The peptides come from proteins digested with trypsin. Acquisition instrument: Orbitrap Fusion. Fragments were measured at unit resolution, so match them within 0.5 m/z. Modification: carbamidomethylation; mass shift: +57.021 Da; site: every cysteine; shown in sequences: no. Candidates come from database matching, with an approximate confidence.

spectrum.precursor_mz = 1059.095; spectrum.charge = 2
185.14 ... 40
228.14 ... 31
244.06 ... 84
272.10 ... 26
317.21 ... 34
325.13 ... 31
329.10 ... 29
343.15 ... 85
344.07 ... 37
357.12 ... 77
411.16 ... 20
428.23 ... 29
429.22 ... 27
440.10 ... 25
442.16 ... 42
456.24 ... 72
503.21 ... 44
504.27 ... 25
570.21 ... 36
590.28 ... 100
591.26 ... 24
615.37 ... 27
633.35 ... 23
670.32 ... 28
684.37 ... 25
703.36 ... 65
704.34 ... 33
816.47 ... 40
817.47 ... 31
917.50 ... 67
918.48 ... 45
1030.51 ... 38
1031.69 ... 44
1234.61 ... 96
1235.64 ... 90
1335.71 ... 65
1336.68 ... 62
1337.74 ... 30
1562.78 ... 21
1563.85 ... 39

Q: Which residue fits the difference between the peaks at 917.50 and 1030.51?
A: The difference is 113.01, which corresponds to leucine or isoleucine (L/I), residue mass 113.08.

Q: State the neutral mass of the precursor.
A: Mass (neutral) 2116.175 Da, computed as (m/z − 1.00728) × 2.

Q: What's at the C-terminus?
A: Lysine (K)

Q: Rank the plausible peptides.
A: IVDGAVNLTGFITLLSGEGLK
Confidence: high
Other possibilities: nothing close

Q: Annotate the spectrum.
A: 185.14 is a2, 317.21 is y3, 428.23 is a5 or y4-18, 456.24 is b5, 503.21 is y5, 590.28 is y6, 591.26 is y6 isotope, 703.36 is y7, 704.34 is y7 isotope, 816.47 is y8, 917.50 is y9, 918.48 is y9 isotope, 1030.51 is y10, 1234.61 is y12, 1235.64 is y12 isotope, 1335.71 is y13, 1336.68 is y13 isotope, 1562.78 is y15

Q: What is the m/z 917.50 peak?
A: The peak at m/z 917.50 is y9: the last 9 residues (TLLSGEGLK), charge 1+.